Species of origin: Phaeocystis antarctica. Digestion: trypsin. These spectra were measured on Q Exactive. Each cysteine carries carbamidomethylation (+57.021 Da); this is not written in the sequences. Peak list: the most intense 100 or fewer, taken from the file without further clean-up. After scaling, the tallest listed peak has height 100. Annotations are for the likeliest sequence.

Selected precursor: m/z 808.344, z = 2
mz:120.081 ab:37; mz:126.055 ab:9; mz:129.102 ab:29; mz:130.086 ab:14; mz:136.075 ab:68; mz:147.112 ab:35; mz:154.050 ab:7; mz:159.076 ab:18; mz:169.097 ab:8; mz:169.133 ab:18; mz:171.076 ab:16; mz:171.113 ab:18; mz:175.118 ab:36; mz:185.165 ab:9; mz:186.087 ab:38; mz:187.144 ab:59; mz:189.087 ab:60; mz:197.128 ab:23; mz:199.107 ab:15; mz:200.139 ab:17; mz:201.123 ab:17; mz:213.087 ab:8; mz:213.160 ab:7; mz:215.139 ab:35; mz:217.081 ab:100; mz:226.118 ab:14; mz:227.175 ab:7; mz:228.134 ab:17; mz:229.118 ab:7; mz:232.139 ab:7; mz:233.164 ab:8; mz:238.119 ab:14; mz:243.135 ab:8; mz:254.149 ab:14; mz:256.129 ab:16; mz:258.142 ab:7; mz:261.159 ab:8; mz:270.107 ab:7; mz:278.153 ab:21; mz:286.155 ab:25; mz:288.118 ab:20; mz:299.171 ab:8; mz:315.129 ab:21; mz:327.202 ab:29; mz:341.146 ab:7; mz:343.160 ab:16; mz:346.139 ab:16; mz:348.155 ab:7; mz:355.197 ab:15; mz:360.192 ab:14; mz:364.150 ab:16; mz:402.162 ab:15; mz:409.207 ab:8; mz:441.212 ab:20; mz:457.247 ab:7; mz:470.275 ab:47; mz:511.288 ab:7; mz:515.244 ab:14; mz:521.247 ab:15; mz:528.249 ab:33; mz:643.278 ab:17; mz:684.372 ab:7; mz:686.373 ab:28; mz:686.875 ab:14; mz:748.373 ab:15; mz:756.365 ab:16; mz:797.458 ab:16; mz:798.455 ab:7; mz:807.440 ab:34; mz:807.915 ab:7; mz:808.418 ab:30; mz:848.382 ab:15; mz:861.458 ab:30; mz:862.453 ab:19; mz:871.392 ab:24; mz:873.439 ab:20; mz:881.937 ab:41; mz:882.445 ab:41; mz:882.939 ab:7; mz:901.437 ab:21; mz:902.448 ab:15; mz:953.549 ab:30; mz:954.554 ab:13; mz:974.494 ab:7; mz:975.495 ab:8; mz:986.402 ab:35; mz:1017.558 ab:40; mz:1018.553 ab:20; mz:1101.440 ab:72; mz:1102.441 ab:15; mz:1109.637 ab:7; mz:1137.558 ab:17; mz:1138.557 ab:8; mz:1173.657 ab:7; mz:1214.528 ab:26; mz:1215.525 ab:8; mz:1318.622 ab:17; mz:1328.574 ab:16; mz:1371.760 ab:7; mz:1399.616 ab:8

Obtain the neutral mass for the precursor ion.
The value is 1614.673 Da, the product of (m/z − 1.00728) and 2.

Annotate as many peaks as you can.
147.112 y(1), 278.153 y(2), 441.212 y(3), 528.249 y(4), 643.278 y(5), 756.365 y(6), 871.392 y(7), 986.402 y(8), 1101.440 y(9), 1214.528 y(10), 1328.574 y(11), 1399.616 y(12), 217.081 b(2), 288.118 b(3), 402.162 b(4), 515.244 b(5), 129.102 y(1)-H2O, 130.086 y(1)-NH3, 270.107 b(3)-H2O, 189.087 a(2), 299.171 internal ANL, 315.129 internal EAN, 343.160 internal NLD, 136.075 immonium Y, 1102.441 y(9) isotope, 1215.525 y(10) isotope

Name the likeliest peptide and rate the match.
SEANLDDDLDSYMK, confident

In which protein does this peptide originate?
RRM domain-containing protein (PANT1444_LOCUS2949, A0A7S0H8S0), residues 143 to 156.

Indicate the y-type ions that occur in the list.
y1, y2, y3, y4, y5, y6, y7, y8, y9, y10, y11 and y12.

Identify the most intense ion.
Peak m/z 217.081 -> b(2): the first 2 residues (SE), charge 1+.

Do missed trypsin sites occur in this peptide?
It has none.